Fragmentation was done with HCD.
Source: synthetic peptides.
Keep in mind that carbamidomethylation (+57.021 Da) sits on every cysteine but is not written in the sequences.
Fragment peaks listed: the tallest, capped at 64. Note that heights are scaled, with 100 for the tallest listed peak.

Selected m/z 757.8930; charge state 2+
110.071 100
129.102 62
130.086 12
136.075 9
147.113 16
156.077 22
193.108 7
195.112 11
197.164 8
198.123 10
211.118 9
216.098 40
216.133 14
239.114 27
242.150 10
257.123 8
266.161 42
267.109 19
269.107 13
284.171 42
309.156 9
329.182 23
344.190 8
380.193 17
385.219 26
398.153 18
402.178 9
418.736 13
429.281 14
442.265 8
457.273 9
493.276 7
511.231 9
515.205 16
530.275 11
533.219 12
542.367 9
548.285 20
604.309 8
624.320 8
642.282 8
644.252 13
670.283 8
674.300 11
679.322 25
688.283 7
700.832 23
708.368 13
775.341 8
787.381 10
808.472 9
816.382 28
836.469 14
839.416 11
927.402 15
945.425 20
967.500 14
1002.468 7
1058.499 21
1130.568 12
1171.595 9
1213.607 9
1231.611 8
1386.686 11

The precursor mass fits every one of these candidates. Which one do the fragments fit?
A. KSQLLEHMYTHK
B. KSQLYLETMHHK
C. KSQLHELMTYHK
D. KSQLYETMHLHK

Candidate A: KSQLLEHMYTHK.

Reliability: 99%
Peak labels:
ion	m/z
immonium H	110.071
y1-H2O	129.102
y1-NH3	130.086
immonium Y	136.075
y1	147.113
b2-H2O	198.123
int. TH-CO	211.118
int. SQ	216.098
b2	216.133
int. TH	239.114
int. QL	242.150
y2-H2O	266.161
int. EH	267.109
int. HM	269.107
y2	284.171
int. SQL	329.182
b3	344.190
int. LEH	380.193
y3	385.219
int. YTH	402.178
b7^2	418.736
a4	429.281
int. SQLL	442.265
b4	457.273
int. LLEH	493.276
int. LEHM	511.231
y4-H2O	530.275
int. HMYT	533.219
y4	548.285
y5	679.322
a7	808.472
y6	816.382
b7	836.469
y7-H2O	927.402
y7	945.425
b8	967.500
y8	1058.499
b9	1130.568
y9	1171.595
b10-H2O	1213.607
b10	1231.611
y11	1386.686